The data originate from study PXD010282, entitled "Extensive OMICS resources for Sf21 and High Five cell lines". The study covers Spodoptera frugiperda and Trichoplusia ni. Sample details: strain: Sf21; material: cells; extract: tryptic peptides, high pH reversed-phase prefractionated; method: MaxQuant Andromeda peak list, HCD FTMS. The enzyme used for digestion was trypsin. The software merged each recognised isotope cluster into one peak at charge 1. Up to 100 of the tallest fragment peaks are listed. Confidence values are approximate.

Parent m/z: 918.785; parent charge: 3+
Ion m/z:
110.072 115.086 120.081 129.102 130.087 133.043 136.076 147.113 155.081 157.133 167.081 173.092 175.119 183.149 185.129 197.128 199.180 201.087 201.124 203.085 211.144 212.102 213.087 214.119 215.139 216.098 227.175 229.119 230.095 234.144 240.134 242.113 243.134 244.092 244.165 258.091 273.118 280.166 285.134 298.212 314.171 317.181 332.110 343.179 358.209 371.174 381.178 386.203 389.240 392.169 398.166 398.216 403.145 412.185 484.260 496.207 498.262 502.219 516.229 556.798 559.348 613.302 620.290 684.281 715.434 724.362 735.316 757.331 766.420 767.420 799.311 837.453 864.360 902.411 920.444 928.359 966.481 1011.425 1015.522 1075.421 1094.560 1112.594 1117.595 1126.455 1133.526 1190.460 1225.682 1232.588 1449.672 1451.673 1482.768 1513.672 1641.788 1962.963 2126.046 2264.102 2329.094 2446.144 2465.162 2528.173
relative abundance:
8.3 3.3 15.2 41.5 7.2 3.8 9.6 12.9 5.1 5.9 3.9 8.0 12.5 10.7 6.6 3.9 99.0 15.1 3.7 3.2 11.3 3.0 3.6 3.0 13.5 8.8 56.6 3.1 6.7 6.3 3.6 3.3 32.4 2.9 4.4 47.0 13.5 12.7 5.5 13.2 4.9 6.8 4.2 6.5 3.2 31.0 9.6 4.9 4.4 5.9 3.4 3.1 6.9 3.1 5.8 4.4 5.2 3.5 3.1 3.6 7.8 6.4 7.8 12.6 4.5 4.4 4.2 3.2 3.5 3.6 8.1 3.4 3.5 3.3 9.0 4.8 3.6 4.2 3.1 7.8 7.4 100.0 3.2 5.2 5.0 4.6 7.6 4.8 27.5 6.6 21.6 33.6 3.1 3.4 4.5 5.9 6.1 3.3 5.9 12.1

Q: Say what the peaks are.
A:
147.11,y1
234.14,y2
381.18,y3
496.21,y4
684.28,y6
799.31,y7
928.36,y8
1075.42,y9
1190.46,y10
1513.67,y13
757.33,y13^2
1641.79,y14
2126.05,y19
2528.17,y23
227.18,b2
298.21,b3
129.10,y1-H2O
130.09,y1-NH3
317.18,y3-CH4SO
620.29,y6-CH4SO
735.32,y7-CH4SO
864.36,y8-CH4SO
1011.43,y9-CH4SO
1126.46,y10-CH4SO
1449.67,y13-CH4SO
1962.96,y18-CH4SO
2264.10,y21-CH4SO
199.18,a2
273.12,internal NTG
314.17,internal LAE
332.11,internal ESD
386.20,internal NTGL
403.15,internal AESD
120.08,imm F

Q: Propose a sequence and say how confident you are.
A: {"LLAESDVNTGLKPLIDFEDSTDM[Oxidation]SK": "99%"}

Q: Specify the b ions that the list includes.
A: b2 and b3.

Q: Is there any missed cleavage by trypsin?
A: Zero.

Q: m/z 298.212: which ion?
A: The peak at m/z 298.212 is assigned to b3, which represents the first 3 residues (LLA), charge 1+.